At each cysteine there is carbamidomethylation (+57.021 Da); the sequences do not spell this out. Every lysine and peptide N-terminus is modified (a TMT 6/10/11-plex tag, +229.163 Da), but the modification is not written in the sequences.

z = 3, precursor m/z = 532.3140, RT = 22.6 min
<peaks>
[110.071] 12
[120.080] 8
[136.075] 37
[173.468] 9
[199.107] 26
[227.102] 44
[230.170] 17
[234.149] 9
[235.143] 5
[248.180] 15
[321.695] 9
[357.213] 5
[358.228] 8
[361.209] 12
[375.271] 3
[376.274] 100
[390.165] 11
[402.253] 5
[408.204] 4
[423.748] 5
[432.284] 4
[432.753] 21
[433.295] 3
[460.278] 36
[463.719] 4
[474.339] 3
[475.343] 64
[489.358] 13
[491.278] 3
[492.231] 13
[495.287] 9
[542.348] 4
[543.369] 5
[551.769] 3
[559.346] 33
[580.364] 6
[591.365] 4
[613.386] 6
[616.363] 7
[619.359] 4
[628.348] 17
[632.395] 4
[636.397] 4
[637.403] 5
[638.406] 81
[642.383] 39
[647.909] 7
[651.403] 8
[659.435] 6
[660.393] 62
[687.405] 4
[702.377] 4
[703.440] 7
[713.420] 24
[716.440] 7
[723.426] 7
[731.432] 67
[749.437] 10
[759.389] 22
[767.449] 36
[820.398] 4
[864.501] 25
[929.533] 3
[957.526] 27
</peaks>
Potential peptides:
* MVVTAPEYVK - 0.99
Theoretical neutral mass: 1593.9206 Da
Matched intensity: 74%
From protein: homocitrate synthase (CTHT_0044760, G0S969)
Position in protein: 274-283
Organism: Chaetomium thermophilum
Order not shown by the fragments: none
Marked peaks:
| m/z | ion |
|---|---|
| 376.274 | y1 |
| 638.406 | y3 |
| 731.432 | b5 |
| 475.343 | y2 |
| 660.393 | b4 |
| 227.102 | int(PE) |
| 642.383 | b4-H2O |
| 136.075 | immonium Y |
| 767.449 | y4 |
| 460.278 | b2 |
| 559.346 | b3 |
| 957.526 | b7 |
| 199.107 | int(PE-CO) |
| 864.501 | y5 |
| 713.420 | b5-H2O |
| 432.753 | y5++ |
| 230.170 | whole tag |
| 361.209 | b1 |
| 390.165 | int(PEY) |
| 749.437 | y4-H2O |
| 703.440 | a5 |
| 423.748 | y5-H2O++ |
| 432.284 | a2 |
| 632.395 | a4 |
| 929.533 | a7 |

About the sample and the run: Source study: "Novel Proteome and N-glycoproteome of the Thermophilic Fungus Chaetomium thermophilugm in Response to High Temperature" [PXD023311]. organism=Thermochaetoides thermophila. Mycelium ground in liquid nitrogen, phenol extraction, trypsin digestion, TMT-10plex labelling, high-pH reversed-phase fractionation; HILIC glycopeptide enrichment with PNGase F deglycosylation; nanoLC-MS/MS data-dependent acquisition on Orbitrap. Sample conditions: strain: CGMCC 3.17990; material: mycelium; medium: CCM medium; time: 3 days growth; temperature: 30, 50 and 55 °C mixed in one TMT set; fraction: 10. Proteins were proteolysed with trypsin. Setup: Q Exactive Plus, HCD.